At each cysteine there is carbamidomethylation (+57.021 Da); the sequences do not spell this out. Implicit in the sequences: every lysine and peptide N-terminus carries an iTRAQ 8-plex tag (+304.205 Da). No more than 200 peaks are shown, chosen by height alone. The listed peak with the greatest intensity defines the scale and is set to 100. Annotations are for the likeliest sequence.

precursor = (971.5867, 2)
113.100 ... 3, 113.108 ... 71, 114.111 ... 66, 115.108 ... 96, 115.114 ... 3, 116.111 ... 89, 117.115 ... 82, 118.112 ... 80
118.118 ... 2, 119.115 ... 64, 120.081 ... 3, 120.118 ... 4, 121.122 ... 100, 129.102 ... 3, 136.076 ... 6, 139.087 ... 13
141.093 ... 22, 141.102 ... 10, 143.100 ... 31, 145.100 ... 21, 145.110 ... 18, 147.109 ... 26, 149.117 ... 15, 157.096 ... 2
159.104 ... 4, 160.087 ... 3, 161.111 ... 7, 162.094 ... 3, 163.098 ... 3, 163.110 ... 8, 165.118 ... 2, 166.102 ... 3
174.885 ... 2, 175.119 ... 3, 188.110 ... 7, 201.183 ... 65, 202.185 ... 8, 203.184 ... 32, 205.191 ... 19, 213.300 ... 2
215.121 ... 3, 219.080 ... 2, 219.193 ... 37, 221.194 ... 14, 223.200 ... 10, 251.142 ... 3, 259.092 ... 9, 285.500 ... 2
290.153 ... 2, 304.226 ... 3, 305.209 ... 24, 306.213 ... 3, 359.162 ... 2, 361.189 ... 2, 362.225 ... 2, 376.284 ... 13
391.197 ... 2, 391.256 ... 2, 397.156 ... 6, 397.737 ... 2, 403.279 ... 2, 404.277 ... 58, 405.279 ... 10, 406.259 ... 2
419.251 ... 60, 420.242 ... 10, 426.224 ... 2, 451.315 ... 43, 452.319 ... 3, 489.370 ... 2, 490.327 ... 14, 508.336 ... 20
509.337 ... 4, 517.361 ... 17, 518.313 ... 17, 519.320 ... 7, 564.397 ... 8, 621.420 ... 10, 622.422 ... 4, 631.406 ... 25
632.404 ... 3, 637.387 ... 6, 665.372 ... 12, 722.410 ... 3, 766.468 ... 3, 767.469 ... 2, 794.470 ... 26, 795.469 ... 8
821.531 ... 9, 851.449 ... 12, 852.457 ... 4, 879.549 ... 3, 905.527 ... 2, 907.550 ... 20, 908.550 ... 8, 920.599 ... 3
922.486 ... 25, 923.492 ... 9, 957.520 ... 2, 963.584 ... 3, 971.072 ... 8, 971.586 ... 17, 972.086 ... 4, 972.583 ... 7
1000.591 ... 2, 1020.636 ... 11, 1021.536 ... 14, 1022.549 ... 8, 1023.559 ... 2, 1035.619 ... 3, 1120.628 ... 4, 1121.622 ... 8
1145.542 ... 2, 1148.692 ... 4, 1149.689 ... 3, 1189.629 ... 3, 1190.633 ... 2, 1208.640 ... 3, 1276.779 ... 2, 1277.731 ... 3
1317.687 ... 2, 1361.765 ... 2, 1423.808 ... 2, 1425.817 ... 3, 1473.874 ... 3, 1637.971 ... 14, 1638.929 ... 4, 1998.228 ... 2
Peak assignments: 451.315 -> y1, 564.397 -> y2, 1035.619 -> y6, 518.313 -> y6^2+, 1425.817 -> y9, 404.277 -> b1, 517.361 -> b2, 631.406 -> b3, 794.470 -> b4, 907.550 -> b5, 1020.636 -> b6, 1148.692 -> b7, 1277.731 -> b8, 905.527 -> y5-NH3, 1361.765 -> b9-NH3, 376.284 -> a1, 489.370 -> a2, 766.468 -> a4, 879.549 -> a5, 971.586 -> prec^2+, 391.197 -> LNY internal, 136.076 -> imm(Y), 305.209 -> whole tag, 113.108 -> tag reporter, 114.111 -> tag reporter, 115.108 -> tag reporter, 115.114 -> tag reporter, 116.111 -> tag reporter, 117.115 -> tag reporter, 118.112 -> tag reporter, 118.118 -> tag reporter, 119.115 -> tag reporter, 120.118 -> tag reporter, 121.122 -> tag reporter, 306.213 -> whole tag isotope, 405.279 -> b1 isotope, 452.319 -> y1 isotope, 632.404 -> b3 isotope, 767.469 -> a4 isotope, 795.469 -> b4 isotope, 908.550 -> b5 isotope, 972.086 -> prec^2+ isotope, 972.583 -> prec^2+ 2nd isotope, 1149.689 -> b7 isotope
Peptide: VLNYLLQETLK
Confidence in the match: fairly confident, 90%
PTMs: only the fixed ones; Monoisotopic mass: 1941.1760 Da; Intensity explained: 58%; Protein match: Protein conferring resistance to acetazolamide Zam (zam, B0JH58); Location: 524-534; Species: Microcystis aeruginosa; Neutral mass: 1941.159 Da; Residues the ladder does not order: none

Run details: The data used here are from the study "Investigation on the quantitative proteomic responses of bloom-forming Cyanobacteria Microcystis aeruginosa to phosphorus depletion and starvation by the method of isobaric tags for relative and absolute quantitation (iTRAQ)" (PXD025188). The biological material was derived from Microcystis aeruginosa. Sample details: strain: FACHB-905; material: cells; medium: BG-11 with varied phosphorus; time: 7 days; mixed conditions: phosphorus 5.4 mg/L (2 replicates), 0.054 mg/L (3 replicates), 0 mg/L (3 replicates); fraction: SCX fraction 5. Proteins were proteolysed with trypsin. The instrument was Q Exactive HF, and the fragmentation method was HCD.